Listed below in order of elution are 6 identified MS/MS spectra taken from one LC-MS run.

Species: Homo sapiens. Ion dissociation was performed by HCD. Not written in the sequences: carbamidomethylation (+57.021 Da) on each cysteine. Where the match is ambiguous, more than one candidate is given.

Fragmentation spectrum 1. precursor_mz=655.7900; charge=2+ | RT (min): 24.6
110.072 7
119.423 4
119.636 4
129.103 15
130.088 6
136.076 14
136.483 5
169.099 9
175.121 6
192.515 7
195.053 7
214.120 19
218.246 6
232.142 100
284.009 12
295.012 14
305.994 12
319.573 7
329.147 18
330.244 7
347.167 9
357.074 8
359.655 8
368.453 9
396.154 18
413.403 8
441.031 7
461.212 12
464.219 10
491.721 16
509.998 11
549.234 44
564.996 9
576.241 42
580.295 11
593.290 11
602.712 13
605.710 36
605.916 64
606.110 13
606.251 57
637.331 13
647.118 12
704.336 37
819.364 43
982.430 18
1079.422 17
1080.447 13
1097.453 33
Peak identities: 136.076 [imm(Y)]; 175.121 [y1]; 214.120 [b2]; 232.142 [y2]; 329.147 [b3]; 347.167 [y3]; 359.655 [b6-NH3++]; 461.212 [y4]; 491.721 [y8++]; 549.234 [y9++]; 576.241 [y5]; 606.251 [y10++]; 704.336 [y6]; 819.364 [y7]; 982.430 [y8]; 1079.422 [b9]; 1097.453 [y9]
First choice: VNDYDKDNDGR (very strong, 99%)
Molecular formula: C52H79N17O23; Cleavages seen: 10 of 10; Protein match: Reticulocalbin-2 (RCN2, Q14257); Protein positions: 236-246

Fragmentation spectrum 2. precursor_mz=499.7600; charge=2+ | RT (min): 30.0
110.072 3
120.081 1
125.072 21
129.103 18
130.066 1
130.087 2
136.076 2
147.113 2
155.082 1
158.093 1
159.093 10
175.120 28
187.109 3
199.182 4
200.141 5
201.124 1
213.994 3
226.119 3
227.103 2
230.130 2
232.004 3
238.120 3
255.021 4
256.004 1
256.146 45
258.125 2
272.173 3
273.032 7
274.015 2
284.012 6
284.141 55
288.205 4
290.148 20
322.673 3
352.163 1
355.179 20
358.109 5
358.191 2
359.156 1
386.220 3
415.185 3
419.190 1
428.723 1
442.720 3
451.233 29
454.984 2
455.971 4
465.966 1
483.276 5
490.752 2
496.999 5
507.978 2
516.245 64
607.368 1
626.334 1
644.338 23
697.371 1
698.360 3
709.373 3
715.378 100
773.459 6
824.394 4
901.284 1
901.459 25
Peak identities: 158.093 [y1-NH3]; 159.093 [imm(W)]; 175.120 [y1]; 200.141 [int. AK]; 227.103 [int. PE]; 230.130 [int. WA-CO]; 256.146 [a2]; 258.125 [int. WA]; 284.141 [b2]; 290.148 [y2]; 322.673 [y5++]; 355.179 [b3]; 358.191 [y6++]; 386.220 [int. WAK]; 419.190 [y3]; 442.720 [y7-NH3++]; 451.233 [y7++]; 483.276 [b4]; 490.752 [precursor-H2O++]; 516.245 [y4]; 626.334 [y5-H2O]; 644.338 [y5]; 697.371 [y6-H2O]; 698.360 [y6-NH3]; 709.373 [b6]; 715.378 [y6]; 824.394 [b7]; 901.459 [y7]
First choice: PWAKPEDR (very strong, 99%)
Molecular formula: C45H67N13O13; Cleavages seen: 7 of 7; Protein match: IQ domain-containing protein N (IQCN, Q9H0B3); Protein positions: 795-802

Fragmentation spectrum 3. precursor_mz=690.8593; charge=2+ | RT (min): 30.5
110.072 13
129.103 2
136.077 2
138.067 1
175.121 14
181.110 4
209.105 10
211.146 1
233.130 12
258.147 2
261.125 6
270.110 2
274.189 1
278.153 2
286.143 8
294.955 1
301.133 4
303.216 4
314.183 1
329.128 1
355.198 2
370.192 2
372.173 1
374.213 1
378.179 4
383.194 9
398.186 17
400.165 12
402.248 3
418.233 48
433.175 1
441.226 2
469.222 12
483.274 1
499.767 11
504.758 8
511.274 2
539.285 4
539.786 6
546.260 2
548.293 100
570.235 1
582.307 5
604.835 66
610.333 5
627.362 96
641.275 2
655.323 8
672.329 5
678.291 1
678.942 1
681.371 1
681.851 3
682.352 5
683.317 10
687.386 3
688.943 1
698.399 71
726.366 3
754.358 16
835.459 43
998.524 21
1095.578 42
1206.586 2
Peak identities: 110.072 [imm(H)]; 136.077 [imm(Y)]; 175.121 [y1]; 181.110 [int. HA-CO]; 209.105 [int. HA]; 211.146 [int. IP]; 233.130 [int. PY-CO]; 258.147 [a3]; 261.125 [int. PY]; 274.189 [y2]; 286.143 [b3]; 301.133 [int. YH]; 355.198 [a4]; 374.213 [int. IPY]; 383.194 [b4]; 398.186 [int. PYH]; 402.248 [y3]; 418.233 [y7++]; 469.222 [int. PYHA]; 499.767 [y8++]; 546.260 [b5]; 548.293 [y9++]; 604.835 [y10++]; 610.333 [y5-NH3]; 627.362 [y5]; 655.323 [a6]; 681.371 [y6-NH3]; 681.851 [precursor-H2O++]; 682.352 [precursor-NH3++]; 683.317 [b6]; 698.399 [y6]; 726.366 [a7]; 754.358 [b7]; 835.459 [y7]; 998.524 [y8]; 1095.578 [y9]
First choice: GDIPYHAPQQVR (very strong, 99%)
Molecular formula: C61H93N19O18; Cleavages seen: 9 of 11; Protein match: IQ domain-containing protein N (IQCN, Q9H0B3); Protein positions: 161-172

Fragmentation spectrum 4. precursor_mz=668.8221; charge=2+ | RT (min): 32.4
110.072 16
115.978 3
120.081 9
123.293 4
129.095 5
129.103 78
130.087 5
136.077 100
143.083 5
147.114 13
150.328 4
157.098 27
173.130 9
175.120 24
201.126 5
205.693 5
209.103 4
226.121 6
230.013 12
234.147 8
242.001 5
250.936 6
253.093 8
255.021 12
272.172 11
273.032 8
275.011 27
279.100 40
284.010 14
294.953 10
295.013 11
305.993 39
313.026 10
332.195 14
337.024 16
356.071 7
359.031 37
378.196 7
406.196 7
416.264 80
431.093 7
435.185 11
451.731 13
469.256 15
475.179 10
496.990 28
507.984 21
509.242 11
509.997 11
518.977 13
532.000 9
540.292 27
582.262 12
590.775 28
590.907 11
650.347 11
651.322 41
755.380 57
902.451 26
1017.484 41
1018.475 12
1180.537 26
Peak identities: 110.072 [imm(H)]; 120.081 [imm(F)]; 129.103 [a2]; 130.087 [y1-NH3]; 136.077 [imm(Y)]; 147.114 [y1]; 157.098 [b2]; 201.126 [y2-NH3]; 209.103 [int. AH]; 279.100 [int. YD]; 332.195 [y3]; 378.196 [y7++]; 435.185 [b4]; 451.731 [y8++]; 469.256 [y4]; 509.242 [y9++]; 540.292 [y5]; 582.262 [b5]; 590.775 [y10++]; 651.322 [y6-NH3]; 755.380 [y7]; 902.451 [y8]; 1017.484 [y9]; 1180.537 [y10]
First choice: GVYDFSQAHNAK (very strong, 99%)
Molecular formula: C59H85N17O19; Cleavages seen: 8 of 11; Protein match: Melanoma-associated antigen D1 (MAGED1, Q9Y5V3); Protein positions: 90-101

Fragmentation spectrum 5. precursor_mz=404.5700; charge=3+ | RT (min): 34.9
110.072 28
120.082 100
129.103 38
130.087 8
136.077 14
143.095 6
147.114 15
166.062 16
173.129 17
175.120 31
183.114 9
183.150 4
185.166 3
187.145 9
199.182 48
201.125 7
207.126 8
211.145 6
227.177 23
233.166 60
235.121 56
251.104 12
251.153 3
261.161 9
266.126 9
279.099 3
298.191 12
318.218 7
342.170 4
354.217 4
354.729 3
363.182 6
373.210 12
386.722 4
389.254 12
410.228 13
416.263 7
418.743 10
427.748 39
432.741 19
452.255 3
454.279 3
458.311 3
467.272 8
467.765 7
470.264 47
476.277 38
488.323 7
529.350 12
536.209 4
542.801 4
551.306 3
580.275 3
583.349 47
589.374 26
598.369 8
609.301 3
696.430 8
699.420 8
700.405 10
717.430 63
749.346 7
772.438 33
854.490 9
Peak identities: 110.072 [imm(H)]; 120.082 [imm(F)]; 173.129 [int. TV-CO]; 175.120 [y1]; 183.114 [int. TV-H2O]; 183.150 [int. LP-CO]; 201.125 [int. TV]; 207.126 [int. PH-CO]; 211.145 [int. LP]; 233.166 [a2]; 235.121 [int. PH]; 261.161 [b2]; 266.126 [int. HQ]; 363.182 [int. PHQ]; 389.254 [y3]; 418.743 [y7-H2O++]; 427.748 [y7++]; 467.272 [y8-H2O++]; 467.765 [y8-NH3++]; 476.277 [y8++]; 488.323 [y4]; 589.374 [y5]; 699.420 [y6-H2O]; 700.405 [y6-NH3]; 717.430 [y6]; 854.490 [y7]
First choice: FLPHQTVTIR (very strong, 99%)
Molecular formula: C56H90N16O14; Cleavages seen: 7 of 9; Protein match: IQ domain-containing protein N (IQCN, Q9H0B3); Protein positions: 237-246

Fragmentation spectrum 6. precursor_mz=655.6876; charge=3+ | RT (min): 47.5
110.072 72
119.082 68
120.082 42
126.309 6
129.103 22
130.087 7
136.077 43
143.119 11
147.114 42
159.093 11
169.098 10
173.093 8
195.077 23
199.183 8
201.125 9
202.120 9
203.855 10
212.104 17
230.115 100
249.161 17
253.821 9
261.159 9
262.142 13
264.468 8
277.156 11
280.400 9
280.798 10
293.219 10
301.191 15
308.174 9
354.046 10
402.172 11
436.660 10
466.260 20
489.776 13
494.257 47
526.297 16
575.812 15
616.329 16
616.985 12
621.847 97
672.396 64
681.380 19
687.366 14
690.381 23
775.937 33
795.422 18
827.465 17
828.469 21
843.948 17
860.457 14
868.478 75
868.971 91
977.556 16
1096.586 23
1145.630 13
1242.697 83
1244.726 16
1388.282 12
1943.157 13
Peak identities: 110.072 [imm(H)]; 129.103 [y1-H2O]; 130.087 [y1-NH3]; 147.114 [y1]; 159.093 [imm(W)]; 169.098 [int. PA]; 201.125 [int. SL]; 202.120 [a2]; 212.104 [b2-H2O]; 230.115 [b2]; 262.142 [y2]; 308.174 [int. AVH]; 494.257 [int. WAVH]; 621.847 [y12++]; 672.396 [y6]; 681.380 [y13-H2O++]; 690.381 [y13++]; 843.948 [b16-NH3++]; 868.478 [y16++]; 977.556 [y9]; 1145.630 [y11]; 1242.697 [y12]
First choice: TQWAVHPPAPAHPSLLDK (strong, 90%)
Molecular formula: C91H137N25O24; Cleavages seen: 8 of 17; Protein match: IQ domain-containing protein N (IQCN, Q9H0B3); Protein positions: 29-46